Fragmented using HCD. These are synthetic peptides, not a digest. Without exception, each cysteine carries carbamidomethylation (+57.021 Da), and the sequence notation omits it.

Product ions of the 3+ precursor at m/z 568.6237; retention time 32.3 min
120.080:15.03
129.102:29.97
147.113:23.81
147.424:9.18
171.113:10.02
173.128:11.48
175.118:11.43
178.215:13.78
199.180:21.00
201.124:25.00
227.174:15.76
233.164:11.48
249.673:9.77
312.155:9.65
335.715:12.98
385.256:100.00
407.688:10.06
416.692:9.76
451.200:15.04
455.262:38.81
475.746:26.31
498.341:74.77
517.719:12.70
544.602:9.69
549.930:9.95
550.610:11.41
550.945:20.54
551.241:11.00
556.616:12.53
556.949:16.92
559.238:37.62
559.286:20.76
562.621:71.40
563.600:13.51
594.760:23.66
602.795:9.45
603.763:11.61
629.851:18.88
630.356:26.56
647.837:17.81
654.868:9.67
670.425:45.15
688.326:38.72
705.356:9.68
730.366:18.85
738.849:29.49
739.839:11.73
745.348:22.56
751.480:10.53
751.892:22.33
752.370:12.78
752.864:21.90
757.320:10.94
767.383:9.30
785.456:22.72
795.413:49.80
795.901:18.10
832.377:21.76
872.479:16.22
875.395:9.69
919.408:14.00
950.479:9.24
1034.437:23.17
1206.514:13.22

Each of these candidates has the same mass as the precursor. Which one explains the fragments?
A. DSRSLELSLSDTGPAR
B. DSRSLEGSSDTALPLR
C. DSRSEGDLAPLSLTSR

Select B (DSRSLEGSSDTALPLR). Matching b and y ions: 3 for A, 18 for B and 1 for C.

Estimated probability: 99%
Assigned peaks: internal-SL-CO 173.128; y1 175.118; internal-SL 201.124; y4^2 249.673; y6^2 335.715; y3 385.256; b8-H2O^2 407.688; b8^2 416.692; b9-H2O^2 451.200; y4 498.341; b10^2 517.719; b11-H2O^2 559.238; b5 559.286; precursor-H2O^3 562.621; b12-H2O^2 594.760; b12^2 603.763; y6 670.425; b6 688.326; b7 745.348; y7 785.456; b8 832.377; y8 872.479; b9 919.408; b10 1034.437; b12 1206.514